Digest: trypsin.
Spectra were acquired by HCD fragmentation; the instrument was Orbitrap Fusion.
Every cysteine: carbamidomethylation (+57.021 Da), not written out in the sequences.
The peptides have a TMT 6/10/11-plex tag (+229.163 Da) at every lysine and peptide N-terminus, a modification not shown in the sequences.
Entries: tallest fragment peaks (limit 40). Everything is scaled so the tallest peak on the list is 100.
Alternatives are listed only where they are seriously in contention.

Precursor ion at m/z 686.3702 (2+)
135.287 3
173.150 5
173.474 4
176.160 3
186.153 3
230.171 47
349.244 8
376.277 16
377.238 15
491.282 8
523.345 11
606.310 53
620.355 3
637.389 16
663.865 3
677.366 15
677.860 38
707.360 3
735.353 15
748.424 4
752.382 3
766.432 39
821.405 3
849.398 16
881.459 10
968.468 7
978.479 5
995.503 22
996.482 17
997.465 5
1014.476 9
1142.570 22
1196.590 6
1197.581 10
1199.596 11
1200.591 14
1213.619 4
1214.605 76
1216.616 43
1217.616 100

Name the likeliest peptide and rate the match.
1. FNDENFK (confidence 99%)

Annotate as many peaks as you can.
376.28 (y1+) | 523.35 (y2+) | 637.39 (y3+) | 766.43 (y4+) | 881.46 (y5+) | 995.50 (y6+) | 377.24 (b1+) | 491.28 (b2+) | 606.31 (b3+) | 735.35 (b4+) | 849.40 (b5+) | 748.42 (y4-H2O+) | 978.48 (y6-NH3+) | 349.24 (a1+) | 707.36 (a4+) | 821.41 (a5+) | 677.37 (precursor-H2O++) | 677.86 (precursor-NH3++) | 230.17 (intact tag)

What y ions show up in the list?
y1, y2, y3, y4, y5 and y6.

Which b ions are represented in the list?
b1, b2, b3, b4 and b5.

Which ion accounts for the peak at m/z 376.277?
The peak at m/z 376.277 is assigned to y1+, which represents the last residue (K), charge 1+.